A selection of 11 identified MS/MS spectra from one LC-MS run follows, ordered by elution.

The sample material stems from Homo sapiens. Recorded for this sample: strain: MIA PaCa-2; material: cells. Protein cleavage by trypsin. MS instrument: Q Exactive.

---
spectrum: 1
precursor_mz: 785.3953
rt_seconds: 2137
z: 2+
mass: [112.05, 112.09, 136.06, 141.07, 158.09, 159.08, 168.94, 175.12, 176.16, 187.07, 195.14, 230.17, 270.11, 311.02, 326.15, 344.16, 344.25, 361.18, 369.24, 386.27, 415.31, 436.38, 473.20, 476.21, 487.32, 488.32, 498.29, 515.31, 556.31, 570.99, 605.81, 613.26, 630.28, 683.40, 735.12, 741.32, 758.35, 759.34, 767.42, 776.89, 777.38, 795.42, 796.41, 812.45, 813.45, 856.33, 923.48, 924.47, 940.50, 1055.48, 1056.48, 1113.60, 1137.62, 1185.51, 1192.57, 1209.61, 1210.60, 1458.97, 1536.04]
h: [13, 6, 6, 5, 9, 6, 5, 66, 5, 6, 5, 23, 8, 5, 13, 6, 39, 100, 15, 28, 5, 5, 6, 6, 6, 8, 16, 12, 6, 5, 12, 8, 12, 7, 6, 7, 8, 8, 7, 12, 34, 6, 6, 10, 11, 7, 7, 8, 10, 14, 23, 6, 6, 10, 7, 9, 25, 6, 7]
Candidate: (tmt)-REPAEQPGDGER
Posterior probability: 99%
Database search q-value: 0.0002
Precursor neutral mass: 1568.776 Da
Order taken from the database: P3-A4, P7-G8, G10-E11
Fragment assignments:
mz,ion
112.09,Imm-R-NH3
158.09,y1-NH3
159.08,GE-CO internal
175.12,y1
187.07,GE internal
230.17,intact tag
270.11,PGD internal
344.16,y3-NH3
361.18,y3
386.27,b1
476.21,y4
487.32,a2
498.29,b2-NH3
515.31,b2
613.26,y6-NH3
630.28,y6
683.40,b4
758.35,y7
776.89,prec-NH3++
795.42,b5-NH3
812.45,b5
923.48,b6-NH3
940.50,b6
1055.48,y10
1192.57,b9-NH3
1209.61,b9

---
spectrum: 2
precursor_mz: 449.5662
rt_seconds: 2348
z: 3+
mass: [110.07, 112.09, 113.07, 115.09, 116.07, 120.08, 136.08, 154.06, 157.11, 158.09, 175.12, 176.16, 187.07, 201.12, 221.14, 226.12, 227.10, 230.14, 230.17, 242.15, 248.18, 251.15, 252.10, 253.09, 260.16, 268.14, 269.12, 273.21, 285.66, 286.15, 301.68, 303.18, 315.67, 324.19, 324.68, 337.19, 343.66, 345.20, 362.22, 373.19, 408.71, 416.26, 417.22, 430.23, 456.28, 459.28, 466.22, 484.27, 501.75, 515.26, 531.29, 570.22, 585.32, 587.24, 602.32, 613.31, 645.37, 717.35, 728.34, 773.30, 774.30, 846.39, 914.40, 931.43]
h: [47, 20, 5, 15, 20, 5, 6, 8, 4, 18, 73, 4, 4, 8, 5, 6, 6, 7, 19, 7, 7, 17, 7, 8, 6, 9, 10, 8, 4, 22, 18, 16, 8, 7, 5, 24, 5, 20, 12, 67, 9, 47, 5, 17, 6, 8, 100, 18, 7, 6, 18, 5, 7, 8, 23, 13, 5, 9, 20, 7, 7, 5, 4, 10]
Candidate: (tmt)-DREDADIQR
Posterior probability: 99%
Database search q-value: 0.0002
Precursor neutral mass: 1345.677 Da
Order taken from the database: none
Fragment assignments:
mz,ion
112.09,Imm-R-NH3
157.11,y1-H2O
158.09,y1-NH3
175.12,y1
187.07,DA internal
230.17,intact tag
242.15,b2-H2O++
251.15,b2++
286.15,y2-NH3
303.18,y2
315.67,b3++
345.20,b1
373.19,b4++
408.71,b5++
416.26,y3
466.22,b6++
484.27,b2-NH3
501.75,y8++
531.29,y4
602.32,y5
613.31,b3-NH3
717.35,y6
728.34,b4-NH3
846.39,y7
914.40,b6-NH3
931.43,b6

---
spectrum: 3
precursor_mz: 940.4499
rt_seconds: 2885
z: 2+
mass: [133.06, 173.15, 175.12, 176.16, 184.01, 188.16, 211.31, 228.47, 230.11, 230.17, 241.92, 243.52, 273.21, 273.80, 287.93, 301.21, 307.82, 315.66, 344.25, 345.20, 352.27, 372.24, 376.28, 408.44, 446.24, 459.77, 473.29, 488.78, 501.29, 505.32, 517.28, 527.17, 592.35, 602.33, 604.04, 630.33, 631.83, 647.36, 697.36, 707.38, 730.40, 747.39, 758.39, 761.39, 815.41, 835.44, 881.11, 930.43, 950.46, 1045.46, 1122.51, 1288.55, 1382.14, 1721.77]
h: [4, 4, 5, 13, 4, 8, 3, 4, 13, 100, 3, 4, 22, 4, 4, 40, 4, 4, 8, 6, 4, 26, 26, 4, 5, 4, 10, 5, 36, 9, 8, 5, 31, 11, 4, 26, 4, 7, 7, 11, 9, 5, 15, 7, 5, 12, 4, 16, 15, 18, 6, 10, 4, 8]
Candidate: (tmt)-AAEEQGDDQDSEK(tmt)
Posterior probability: 99%
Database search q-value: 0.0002
Precursor neutral mass: 1878.885 Da
Order taken from the database: none
Fragment assignments:
mz,ion
230.17,intact tag
273.21,a1
301.21,b1
344.25,a2
372.24,b2
376.28,y1
473.29,a3
501.29,b3
505.32,y2
592.35,y3
602.33,a4
630.33,b4
707.38,y4
730.40,a5
758.39,b5
815.41,b6
835.44,y5
930.43,b7
950.46,y6
1045.46,b8
1122.51,y8
1288.55,b10

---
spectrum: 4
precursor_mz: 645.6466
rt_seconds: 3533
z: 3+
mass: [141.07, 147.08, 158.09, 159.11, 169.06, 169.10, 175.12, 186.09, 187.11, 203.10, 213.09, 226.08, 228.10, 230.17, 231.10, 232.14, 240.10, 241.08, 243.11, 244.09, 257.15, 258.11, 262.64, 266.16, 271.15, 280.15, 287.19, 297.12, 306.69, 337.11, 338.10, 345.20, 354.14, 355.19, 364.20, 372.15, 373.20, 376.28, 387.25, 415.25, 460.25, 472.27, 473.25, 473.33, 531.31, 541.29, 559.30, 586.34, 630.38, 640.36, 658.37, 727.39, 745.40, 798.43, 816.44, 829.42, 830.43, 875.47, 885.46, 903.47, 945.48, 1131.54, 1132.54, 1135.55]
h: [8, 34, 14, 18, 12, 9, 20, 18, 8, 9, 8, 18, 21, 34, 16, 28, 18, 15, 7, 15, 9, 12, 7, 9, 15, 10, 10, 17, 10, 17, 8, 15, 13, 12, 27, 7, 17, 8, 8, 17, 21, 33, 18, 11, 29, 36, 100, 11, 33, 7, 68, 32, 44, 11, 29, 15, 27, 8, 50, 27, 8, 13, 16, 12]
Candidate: (tmt)-GQGSVSASVTEGQQNEQ
Posterior probability: 99%
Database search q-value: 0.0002
Precursor neutral mass: 1933.918 Da
Order taken from the database: V9-E16
Fragment assignments:
mz,ion
147.08,y1
158.09,QG-CO internal
159.11,SV-CO internal
169.10,SV-H2O internal
186.09,QG internal
187.11,SV internal
203.10,TE-CO internal
213.09,TE-H2O internal
226.08,NE-H2O internal
230.17,intact tag
231.10,TE internal
243.11,QN internal
244.09,NE internal
258.11,y2-H2O
287.19,b1
372.15,y3-H2O
387.25,a2
415.25,b2
472.27,b3
531.31,a4
541.29,b4-H2O
559.30,b4
630.38,a5
640.36,b5-H2O
658.37,b5
727.39,b6-H2O
745.40,b6
798.43,b7-H2O
816.44,b7
875.47,a8
885.46,b8-H2O
903.47,b8

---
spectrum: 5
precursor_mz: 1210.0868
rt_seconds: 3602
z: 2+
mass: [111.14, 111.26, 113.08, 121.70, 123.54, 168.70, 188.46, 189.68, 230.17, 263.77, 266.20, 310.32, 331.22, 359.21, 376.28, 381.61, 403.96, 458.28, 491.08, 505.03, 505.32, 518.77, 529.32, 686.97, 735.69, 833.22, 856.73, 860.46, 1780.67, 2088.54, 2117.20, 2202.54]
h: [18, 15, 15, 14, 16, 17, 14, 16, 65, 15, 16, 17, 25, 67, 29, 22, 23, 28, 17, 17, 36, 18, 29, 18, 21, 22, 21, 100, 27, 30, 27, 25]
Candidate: (tmt)-EVAENQQNQSSDPEEEK(tmt)
Posterior probability: 90%
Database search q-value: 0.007
Precursor neutral mass: 2418.159 Da
Order taken from the database: E4-D12, P13-E15
Fragment assignments:
mz,ion
230.17,intact tag
331.22,a1
359.21,b1
376.28,y1
458.28,b2
505.32,y2
529.32,b3
860.46,y5

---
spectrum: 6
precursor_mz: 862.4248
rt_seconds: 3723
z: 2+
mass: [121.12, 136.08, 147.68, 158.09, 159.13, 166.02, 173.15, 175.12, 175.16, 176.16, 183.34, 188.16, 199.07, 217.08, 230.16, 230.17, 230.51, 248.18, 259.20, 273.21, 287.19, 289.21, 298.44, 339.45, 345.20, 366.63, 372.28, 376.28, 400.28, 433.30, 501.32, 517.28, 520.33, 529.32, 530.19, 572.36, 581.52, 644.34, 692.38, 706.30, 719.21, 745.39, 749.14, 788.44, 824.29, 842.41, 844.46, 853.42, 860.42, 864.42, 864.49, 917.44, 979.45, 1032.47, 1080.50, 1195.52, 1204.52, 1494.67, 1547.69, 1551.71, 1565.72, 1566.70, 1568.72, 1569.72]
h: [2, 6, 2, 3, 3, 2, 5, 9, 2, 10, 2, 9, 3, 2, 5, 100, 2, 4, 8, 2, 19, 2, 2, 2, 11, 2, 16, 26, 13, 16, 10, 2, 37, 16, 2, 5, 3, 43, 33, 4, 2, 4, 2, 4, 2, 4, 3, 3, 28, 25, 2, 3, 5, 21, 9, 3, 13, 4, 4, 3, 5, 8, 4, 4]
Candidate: (tmt)-GLEDTDGDGDSGK(tmt)
Posterior probability: 99%
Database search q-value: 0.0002
Precursor neutral mass: 1722.835 Da
Order taken from the database: G9-D10
Fragment assignments:
mz,ion
199.07,DT-H2O internal
217.08,DT internal
230.17,intact tag
259.20,a1
287.19,b1
372.28,a2
376.28,y1
400.28,b2
433.30,y2
501.32,a3
520.33,y3
529.32,b3
644.34,b4
692.38,y5
745.39,b5
842.41,b6-H2O
853.42,prec-H2O++
860.42,b6
864.42,y7
917.44,b7
979.45,y8
1032.47,b8
1080.50,y9
1195.52,y10
1204.52,b10

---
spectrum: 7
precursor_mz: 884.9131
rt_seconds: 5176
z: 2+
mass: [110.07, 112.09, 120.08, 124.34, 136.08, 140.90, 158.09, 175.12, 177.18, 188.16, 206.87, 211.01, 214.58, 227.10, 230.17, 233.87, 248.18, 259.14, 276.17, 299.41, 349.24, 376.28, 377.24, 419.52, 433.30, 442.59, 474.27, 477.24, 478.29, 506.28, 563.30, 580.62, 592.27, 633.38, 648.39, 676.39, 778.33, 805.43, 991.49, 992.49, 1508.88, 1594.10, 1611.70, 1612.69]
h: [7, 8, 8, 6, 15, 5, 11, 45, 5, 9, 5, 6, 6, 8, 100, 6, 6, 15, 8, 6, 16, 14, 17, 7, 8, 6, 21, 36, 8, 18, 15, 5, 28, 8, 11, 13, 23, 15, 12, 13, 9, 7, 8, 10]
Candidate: (tmt)-FEGLEADADDSNTR
Posterior probability: 99%
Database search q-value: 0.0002
Precursor neutral mass: 1767.812 Da
Order taken from the database: A6-D7, A8-D9, S11-N12
Fragment assignments:
mz,ion
112.09,Imm-R-NH3
120.08,Imm-F
158.09,y1-NH3
175.12,y1
230.17,intact tag
259.14,y2-NH3
276.17,y2
349.24,a1
377.24,b1
477.24,y4
478.29,a2
506.28,b2
563.30,b3
592.27,y5
648.39,a4
676.39,b4
778.33,y7
805.43,b5
991.49,b7
992.49,b7 isotope

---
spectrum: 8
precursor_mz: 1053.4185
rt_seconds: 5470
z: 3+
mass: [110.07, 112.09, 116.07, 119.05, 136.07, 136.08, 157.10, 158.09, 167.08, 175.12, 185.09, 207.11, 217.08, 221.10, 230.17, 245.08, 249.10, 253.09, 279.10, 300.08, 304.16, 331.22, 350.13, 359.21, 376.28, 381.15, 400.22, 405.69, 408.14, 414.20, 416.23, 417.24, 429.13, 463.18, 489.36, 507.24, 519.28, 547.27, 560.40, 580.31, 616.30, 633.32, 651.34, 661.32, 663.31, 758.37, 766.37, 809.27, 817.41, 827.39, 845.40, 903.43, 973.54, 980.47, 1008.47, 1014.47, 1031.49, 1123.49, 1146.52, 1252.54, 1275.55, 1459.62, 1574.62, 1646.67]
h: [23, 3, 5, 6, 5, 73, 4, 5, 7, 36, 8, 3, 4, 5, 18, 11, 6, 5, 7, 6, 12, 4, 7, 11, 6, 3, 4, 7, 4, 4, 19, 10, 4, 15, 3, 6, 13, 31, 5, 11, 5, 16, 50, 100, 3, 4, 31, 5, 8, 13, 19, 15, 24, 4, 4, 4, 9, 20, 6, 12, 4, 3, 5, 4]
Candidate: (tmt)-EGMNPSYDEYADS(ph)DEDQHDAYLER
Posterior probability: 95%
Next best: (tmt)-EGMNPSYDEY(ph)ADSDEDQHDAYLER 5%
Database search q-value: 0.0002
Precursor neutral mass: 3157.234 Da
Order taken from the database: Y10-D14
Fragment assignments, taking the likeliest candidate:
mz,ion
110.07,Imm-H
112.09,Imm-R-NH3
136.08,Imm-Y
157.10,PS-CO internal
158.09,y1-NH3
167.08,PS-H2O internal
175.12,y1
185.09,PS internal
217.08,DE-CO internal
230.17,intact tag
245.08,DE internal
253.09,HD internal
279.10,YD internal
304.16,y2
331.22,a1
350.13,YAD internal
359.21,b1
381.15,DQH internal
400.22,y3-NH3
408.14,YDE internal
416.23,b2
417.24,y3
463.18,PSYD internal
507.24,y8-H2O++
519.28,a3
547.27,b3
580.31,y4
633.32,a4
651.34,y5
661.32,b4
758.37,b5
766.37,y6
817.41,a6
827.39,b6-H2O
845.40,b6
903.43,y7
980.47,a7
1008.47,b7
1014.47,y8-NH3
1031.49,y8
1123.49,b8
1146.52,y9
1252.54,b9
1275.55,y10
1574.62,y13-H3PO4

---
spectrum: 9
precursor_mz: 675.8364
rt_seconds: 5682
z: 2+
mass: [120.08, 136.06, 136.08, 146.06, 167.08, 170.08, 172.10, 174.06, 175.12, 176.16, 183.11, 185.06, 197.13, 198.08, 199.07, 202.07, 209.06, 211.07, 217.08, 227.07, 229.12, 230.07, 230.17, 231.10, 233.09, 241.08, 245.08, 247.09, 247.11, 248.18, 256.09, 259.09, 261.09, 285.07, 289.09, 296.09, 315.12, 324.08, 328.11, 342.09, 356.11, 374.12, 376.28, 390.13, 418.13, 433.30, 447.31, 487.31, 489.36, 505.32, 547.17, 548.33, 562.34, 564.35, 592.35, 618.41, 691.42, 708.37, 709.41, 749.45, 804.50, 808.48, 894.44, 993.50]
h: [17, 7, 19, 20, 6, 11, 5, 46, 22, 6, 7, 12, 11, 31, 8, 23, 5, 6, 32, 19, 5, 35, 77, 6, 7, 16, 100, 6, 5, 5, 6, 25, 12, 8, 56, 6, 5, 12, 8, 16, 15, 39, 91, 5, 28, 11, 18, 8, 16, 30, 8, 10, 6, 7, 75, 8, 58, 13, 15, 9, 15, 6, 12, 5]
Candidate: (ac)-MDEEIVSEK(tmt)
Posterior probability: 99%
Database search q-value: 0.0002
Precursor neutral mass: 1349.658 Da
Order taken from the database: none
Fragment assignments:
mz,ion
146.06,a1
174.06,b1
230.17,intact tag
261.09,a2
289.09,b2
356.11,DEE-H2O internal
374.12,DEE internal
376.28,y1
390.13,a3
418.13,b3
487.31,y2-H2O
505.32,y2
547.17,b4
592.35,y3
691.42,y4
804.50,y5

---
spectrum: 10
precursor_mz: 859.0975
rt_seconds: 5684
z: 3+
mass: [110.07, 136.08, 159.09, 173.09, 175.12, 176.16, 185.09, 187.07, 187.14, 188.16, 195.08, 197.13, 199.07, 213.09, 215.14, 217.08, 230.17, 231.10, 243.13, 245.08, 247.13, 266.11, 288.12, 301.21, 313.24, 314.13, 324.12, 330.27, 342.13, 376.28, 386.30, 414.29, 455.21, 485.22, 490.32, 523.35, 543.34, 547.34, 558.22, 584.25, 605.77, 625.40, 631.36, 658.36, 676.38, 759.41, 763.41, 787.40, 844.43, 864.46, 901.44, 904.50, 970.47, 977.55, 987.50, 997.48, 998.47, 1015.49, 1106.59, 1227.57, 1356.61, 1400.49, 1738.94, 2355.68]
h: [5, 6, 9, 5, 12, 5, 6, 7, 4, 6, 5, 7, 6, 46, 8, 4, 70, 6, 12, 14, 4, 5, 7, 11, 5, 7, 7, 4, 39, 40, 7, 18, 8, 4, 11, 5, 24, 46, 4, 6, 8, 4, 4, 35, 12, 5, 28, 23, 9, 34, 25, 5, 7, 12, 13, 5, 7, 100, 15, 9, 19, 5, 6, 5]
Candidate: (tmt)-AIEDEGGNPDEIEITSEGNK(tmt)
Posterior probability: 99%
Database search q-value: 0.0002
Precursor neutral mass: 2574.271 Da
Order taken from the database: P9-D10
Fragment assignments:
mz,ion
185.09,PD-CO internal
187.07,EG internal
187.14,IT-CO internal
197.13,IT-H2O internal
199.07,SE-H2O internal
213.09,PD internal
215.14,IT internal
217.08,SE internal
230.17,intact tag
243.13,IE internal
245.08,ED internal
301.21,b1
324.12,PDE-H2O internal
342.13,PDE internal
376.28,y1
386.30,a2
414.29,b2
455.21,PDEI internal
490.32,y2
543.34,b3
547.34,y3
584.25,PDEIE internal
658.36,b4
676.38,y4
759.41,a5
763.41,y5
787.40,b5
844.43,b6
864.46,y6
901.44,b7
977.55,y7
987.50,a8
997.48,b8-H2O
998.47,b8-NH3
1015.49,b8
1106.59,y8
1227.57,b10
1356.61,b11

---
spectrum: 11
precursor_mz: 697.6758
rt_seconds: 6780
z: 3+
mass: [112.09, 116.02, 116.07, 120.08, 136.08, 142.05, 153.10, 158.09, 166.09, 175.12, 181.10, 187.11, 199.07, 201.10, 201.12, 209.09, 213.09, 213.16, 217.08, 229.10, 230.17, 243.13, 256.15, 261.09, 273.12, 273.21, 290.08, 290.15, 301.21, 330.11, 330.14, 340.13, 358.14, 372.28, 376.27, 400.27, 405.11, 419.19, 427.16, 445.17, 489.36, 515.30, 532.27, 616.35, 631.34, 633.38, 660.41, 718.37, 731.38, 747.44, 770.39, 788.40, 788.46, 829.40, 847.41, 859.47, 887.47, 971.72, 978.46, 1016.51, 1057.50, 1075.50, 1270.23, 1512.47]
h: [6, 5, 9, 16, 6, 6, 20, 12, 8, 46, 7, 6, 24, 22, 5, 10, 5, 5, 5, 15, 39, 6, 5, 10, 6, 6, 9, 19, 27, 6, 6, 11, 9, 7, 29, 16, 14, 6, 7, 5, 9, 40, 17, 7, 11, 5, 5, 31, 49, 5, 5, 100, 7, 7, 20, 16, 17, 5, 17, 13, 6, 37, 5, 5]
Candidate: (tmt)-AVDTDGVEPMESVLEDR
Posterior probability: 99%
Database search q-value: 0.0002
Precursor neutral mass: 2090.006 Da
Order taken from the database: none
Fragment assignments:
mz,ion
112.09,Imm-R-NH3
158.09,y1-NH3
175.12,y1
187.11,SV internal
199.07,DT-H2O internal
201.10,PM-CO internal
213.16,VL internal
217.08,DT internal
229.10,PM internal
230.17,intact tag
243.13,LE internal
261.09,ME internal
273.12,y2-NH3
273.21,a1
290.15,y2
301.21,b1
340.13,EPM-H2O internal
358.14,EPM internal
372.28,a2
400.27,b2
419.19,y3
445.17,PMES internal
515.30,b3
532.27,y4
616.35,b4
631.34,y5
718.37,y6
731.38,b5
770.39,b6-H2O
788.40,b6
829.40,y7-H2O
847.41,y7
859.47,a7
887.47,b7
978.46,y8
1016.51,b8
1057.50,y9-H2O
1075.50,y9